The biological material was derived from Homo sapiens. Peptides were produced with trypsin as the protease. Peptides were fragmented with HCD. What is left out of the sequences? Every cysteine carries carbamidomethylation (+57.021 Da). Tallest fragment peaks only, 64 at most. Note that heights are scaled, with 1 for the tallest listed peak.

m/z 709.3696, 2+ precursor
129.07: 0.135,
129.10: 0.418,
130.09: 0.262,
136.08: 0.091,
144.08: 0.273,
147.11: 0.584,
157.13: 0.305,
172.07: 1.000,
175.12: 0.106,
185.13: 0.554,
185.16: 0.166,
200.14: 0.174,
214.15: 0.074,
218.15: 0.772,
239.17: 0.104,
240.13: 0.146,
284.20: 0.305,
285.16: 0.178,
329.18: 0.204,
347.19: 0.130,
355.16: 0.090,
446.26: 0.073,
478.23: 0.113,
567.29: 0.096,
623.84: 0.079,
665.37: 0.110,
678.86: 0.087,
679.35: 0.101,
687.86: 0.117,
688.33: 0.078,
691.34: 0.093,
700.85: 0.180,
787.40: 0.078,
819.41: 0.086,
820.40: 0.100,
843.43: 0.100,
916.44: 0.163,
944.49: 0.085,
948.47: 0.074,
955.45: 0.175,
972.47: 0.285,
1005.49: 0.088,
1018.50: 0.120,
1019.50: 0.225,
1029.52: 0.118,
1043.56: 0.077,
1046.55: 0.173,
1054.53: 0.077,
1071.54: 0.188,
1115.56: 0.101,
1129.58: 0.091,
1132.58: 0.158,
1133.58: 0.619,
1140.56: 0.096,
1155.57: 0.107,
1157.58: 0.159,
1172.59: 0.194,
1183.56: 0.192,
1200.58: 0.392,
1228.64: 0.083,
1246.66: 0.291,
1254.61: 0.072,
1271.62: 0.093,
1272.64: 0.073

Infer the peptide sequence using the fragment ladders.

The 2+ precursor at m/z 709.3696 corresponds to a neutral mass of 1416.725 Da.

y-ion series, C-terminus onward, starting at 19.018 (water plus a proton):
y1 147.11: +128.09 = K
y2 218.15: +71.04 = A
y3 347.19: +129.04 = E
y4 446.26: +99.07 = V
y? 1046.55: +600.29 = a gap (residues unknown)
y? 1133.58: +87.03 = S
y? 1246.66: +113.08 = L/I
Mass difference, last y ion to MH+: 171.07 = a gap that could be G + N

b-ion ladder, read starting at the N-terminus, from a single proton (1.007):
b? 172.07: +171.06 = a gap that could be G + N
b? 285.16: +113.09 = L/I
b? 843.43: +558.27 = a gap (residues unknown)
b? 972.47: +129.04 = E
b? 1071.54: +99.07 = V
b? 1200.58: +129.04 = E
b? 1271.62: +71.04 = A
What remains between the final b ion and the whole peptide (MH+, less water)? 128.10 = K

Between the cleavages of b 843.43 and y 1046.55, by the precursor mass: 471.24 = a gap (residues unknown)

These steps get as far as [gap 171.06]LS[gap 471.24]EVEAK, leaving the gaps open. L stands for leucine or isoleucine, which have the same mass.

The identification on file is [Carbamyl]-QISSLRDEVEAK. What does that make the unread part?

- [Carbamyl]-Q: calculated 171.064, observed 171.06
- SLRD: calculated 471.244, observed 471.24
Calculated mass 1416.721 Da; observed 1416.725 Da.

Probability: 99%
Annotation: 129.10 = y1-H2O, 130.09 = y1-NH3, 144.08 = a1, 147.11 = y1, 172.07 = b1, 200.14 = y2-H2O, 218.15 = y2, 285.16 = b2, 329.18 = y3-H2O, 347.19 = y3, 355.16 = b3-NH3, 446.26 = y4, 567.29 = y10^2+, 623.84 = y11^2+, 700.85 = precursor-NH3^2+, 843.43 = b7, 955.45 = b8-NH3, 972.47 = b8, 1029.52 = y9-NH3, 1046.55 = y9, 1071.54 = b9, 1115.56 = y10-H2O, 1133.58 = y10, 1172.59 = a10, 1183.56 = b10-NH3, 1200.58 = b10, 1228.64 = y11-H2O, 1246.66 = y11, 1254.61 = b11-NH3, 1271.62 = b11